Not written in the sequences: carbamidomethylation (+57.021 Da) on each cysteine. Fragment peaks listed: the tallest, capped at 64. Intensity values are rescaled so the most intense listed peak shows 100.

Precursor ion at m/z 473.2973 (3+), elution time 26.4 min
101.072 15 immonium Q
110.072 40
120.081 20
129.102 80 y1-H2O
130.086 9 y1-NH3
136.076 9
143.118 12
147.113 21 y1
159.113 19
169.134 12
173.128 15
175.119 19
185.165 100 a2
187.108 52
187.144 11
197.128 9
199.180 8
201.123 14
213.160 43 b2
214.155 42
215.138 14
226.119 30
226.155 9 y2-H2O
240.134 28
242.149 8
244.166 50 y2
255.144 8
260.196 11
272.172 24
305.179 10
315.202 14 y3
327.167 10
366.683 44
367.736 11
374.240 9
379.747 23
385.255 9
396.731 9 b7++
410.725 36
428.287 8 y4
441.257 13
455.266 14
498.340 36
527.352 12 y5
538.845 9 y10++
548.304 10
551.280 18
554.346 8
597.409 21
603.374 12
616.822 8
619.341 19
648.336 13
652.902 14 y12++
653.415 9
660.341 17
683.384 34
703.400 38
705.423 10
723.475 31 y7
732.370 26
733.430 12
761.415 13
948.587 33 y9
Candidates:
1) LVEKPQPVVLAPK | 99%
PTMs: none
Precursor error: -0.3 ppm
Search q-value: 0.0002
Protein match: Coatomer subunit beta (PSYICH_LOCUS3180, A0A9P0CI17)
Organism: Psylliodes chrysocephalus
Neutral mass: 1416.870 Da

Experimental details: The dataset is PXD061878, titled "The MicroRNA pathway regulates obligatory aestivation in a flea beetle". Species sampled: Psylliodes chrysocephalus. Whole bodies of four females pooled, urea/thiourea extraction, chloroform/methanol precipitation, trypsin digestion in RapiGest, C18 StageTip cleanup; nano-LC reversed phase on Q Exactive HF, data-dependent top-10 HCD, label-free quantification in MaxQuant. Sample conditions: material: whole body, adult females (pool of 4). Proteolysis: trypsin. Peptide fragmentation: HCD.